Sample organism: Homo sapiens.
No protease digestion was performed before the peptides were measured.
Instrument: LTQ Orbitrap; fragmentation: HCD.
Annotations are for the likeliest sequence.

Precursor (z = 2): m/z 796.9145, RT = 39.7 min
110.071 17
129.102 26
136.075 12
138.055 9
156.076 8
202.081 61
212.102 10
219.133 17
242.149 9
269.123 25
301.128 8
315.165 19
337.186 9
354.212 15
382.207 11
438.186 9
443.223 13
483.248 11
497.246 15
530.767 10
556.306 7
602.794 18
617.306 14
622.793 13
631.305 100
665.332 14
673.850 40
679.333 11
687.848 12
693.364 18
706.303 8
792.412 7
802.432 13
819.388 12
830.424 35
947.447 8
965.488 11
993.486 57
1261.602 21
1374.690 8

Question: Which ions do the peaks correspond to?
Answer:
110.071,H immonium
136.075,Y immonium
202.081,b2
212.102,internal PN
219.133,y2
242.149,internal IQ
269.123,internal PNG
301.128,internal HY
315.165,b3
382.207,internal PNGI
438.186,internal HHY
443.223,b4
497.246,b8++
556.306,b5
602.794,b10++
622.793,b11-NH3++
631.305,b11++
679.333,b12-NH3++
687.848,b12++
693.364,b6
802.432,a7
830.424,b7
965.488,a8
993.486,b8
1261.602,b11
1374.690,b12

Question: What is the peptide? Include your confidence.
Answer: SNIQIHHYPNGIVT
Confidence: 99%
Other candidates: none close

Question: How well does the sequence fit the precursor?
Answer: Using the theoretical m/z of 796.9126, one obtains an error of +2.4 ppm.

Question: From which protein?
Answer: Transforming growth factor-beta-induced protein ig-h3 (TGFBI, Q15582), residues 198 to 211.

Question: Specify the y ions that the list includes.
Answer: y2.